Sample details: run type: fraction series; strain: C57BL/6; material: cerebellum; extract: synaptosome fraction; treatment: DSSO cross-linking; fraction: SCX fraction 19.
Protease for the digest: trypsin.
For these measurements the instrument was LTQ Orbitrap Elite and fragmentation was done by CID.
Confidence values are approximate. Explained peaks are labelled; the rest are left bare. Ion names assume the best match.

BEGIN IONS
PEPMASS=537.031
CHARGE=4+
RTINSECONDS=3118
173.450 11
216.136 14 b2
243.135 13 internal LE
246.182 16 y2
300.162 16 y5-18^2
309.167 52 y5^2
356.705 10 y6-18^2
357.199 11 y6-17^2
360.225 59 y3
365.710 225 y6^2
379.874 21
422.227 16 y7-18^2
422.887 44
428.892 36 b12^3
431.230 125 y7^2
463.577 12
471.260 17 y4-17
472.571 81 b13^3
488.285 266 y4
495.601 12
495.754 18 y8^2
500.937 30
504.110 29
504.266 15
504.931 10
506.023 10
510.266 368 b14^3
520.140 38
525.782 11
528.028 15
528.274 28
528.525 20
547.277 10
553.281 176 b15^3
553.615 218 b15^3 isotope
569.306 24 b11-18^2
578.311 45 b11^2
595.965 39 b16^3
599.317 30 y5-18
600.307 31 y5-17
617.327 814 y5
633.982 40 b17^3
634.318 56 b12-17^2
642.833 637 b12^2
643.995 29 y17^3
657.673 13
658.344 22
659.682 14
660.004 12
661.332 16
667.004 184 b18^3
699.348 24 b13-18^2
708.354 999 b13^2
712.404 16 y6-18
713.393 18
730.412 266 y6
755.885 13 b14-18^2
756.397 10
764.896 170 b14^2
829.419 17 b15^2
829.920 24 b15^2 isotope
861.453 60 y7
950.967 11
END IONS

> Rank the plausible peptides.
#1 SKPVTSRPQSSEMLEQNVK (prob. 99%)

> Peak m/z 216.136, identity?
m/z 216.136 = b2; the first 2 residues (SK), charge 1+.

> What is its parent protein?
NADH dehydrogenase (Ubiquinone) flavoprotein 3 (Ndufv3, Q91WP8), residues 245 to 263.

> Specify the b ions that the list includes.
b2, b11, b12, b13, b14, b15, b16, b17 and b18.

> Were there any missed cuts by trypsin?
No.